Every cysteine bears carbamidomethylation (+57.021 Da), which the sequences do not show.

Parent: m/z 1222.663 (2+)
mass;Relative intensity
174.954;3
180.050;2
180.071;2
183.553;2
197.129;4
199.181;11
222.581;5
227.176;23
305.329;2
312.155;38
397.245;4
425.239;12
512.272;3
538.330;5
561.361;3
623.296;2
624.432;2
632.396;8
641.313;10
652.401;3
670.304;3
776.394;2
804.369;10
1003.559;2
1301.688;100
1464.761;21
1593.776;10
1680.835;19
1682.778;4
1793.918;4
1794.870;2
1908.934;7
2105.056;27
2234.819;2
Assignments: int. PV = 197.129, a2 = 199.181, b2 = 227.176, int. PVD = 312.155, int. IPVD = 425.239, int. PVDLS = 512.272, y5 = 561.361, y6 = 632.396, int. PVDLSE = 641.313, int. PSNEEI = 670.304, y9 = 1003.559, y12 = 1301.688, y13 = 1464.761, y14 = 1593.776, y15 = 1680.835, y16 = 1793.918, y17 = 1908.934, y19 = 2105.056
Interpretation: ILIPVDLSEYPSNEEIASTLLK
How sure: almost certain, 99%
Monoisotopic mass: 2443.3098 Da | Explained intensity: 85% | Cleavages seen: 11 of 21 | Order not shown by the fragments: P4-V5, P11-N13, E14-I16, S18-K22

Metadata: Organism: Verticillium dahliae JR2. Experimental condition: strain: JR2; material: mycelium; medium: potato dextrose medium; time: 72 h growth; extract: GFP-Trap affinity pull-down. Proteins were proteolysed with trypsin. The peptides were measured on Q Exactive HF. The software merged each recognised isotope cluster into one peak at charge 1.